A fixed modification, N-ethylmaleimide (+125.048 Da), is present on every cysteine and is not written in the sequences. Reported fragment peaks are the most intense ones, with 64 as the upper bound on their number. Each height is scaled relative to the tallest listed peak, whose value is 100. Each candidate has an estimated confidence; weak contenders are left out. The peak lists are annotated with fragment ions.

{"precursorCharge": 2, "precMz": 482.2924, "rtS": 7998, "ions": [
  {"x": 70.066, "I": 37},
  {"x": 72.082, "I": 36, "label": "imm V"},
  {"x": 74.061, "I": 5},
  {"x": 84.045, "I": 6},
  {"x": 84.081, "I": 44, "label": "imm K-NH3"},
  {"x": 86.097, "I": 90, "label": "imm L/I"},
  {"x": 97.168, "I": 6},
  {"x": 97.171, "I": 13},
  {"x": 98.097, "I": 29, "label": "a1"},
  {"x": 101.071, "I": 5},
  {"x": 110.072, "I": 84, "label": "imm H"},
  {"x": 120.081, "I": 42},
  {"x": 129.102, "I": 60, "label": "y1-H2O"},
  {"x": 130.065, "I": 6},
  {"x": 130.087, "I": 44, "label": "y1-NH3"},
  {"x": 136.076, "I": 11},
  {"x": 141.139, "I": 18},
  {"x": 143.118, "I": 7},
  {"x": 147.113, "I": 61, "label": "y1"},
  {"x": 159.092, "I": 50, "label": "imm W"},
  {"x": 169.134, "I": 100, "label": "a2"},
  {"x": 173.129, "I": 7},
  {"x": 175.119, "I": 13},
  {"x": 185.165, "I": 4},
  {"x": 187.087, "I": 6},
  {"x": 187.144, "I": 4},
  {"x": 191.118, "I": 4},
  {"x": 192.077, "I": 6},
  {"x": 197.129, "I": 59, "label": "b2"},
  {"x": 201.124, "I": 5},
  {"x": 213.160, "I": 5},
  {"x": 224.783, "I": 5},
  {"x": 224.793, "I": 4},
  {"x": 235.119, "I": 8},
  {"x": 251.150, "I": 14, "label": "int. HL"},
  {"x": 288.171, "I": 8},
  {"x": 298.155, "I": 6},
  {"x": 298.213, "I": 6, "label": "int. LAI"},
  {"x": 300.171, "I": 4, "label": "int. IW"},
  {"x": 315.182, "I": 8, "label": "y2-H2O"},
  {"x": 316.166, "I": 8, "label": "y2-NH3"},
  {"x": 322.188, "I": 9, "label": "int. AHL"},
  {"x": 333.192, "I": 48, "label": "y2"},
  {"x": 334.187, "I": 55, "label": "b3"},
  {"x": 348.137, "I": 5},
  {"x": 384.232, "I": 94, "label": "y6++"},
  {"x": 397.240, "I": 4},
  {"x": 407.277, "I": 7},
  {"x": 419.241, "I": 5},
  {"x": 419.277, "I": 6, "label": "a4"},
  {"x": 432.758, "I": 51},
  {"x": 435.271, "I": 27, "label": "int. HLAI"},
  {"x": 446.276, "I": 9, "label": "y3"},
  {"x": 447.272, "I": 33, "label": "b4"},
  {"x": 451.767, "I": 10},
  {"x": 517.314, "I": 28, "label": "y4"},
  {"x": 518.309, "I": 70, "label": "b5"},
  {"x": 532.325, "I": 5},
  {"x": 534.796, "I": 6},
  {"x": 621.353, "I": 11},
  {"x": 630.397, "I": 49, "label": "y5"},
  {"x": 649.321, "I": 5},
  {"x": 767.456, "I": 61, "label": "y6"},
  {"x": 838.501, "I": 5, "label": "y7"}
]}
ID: [+26.0157]-VAHLAIWK
How sure: 0.85
Theoretical neutral mass: 962.5702 Da; Precursor error: +0.1 ppm; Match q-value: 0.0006; Protein's organism: Drosophila melanogaster

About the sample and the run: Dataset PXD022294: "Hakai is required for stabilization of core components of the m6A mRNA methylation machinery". The sample is from Drosophila melanogaster. Conditions of this sample: strain: S2R+; material: cells; genotype: control knockdown (lacZ dsRNA). The sample was digested using trypsin. Instrument: Q Exactive Plus; fragmentation: HCD.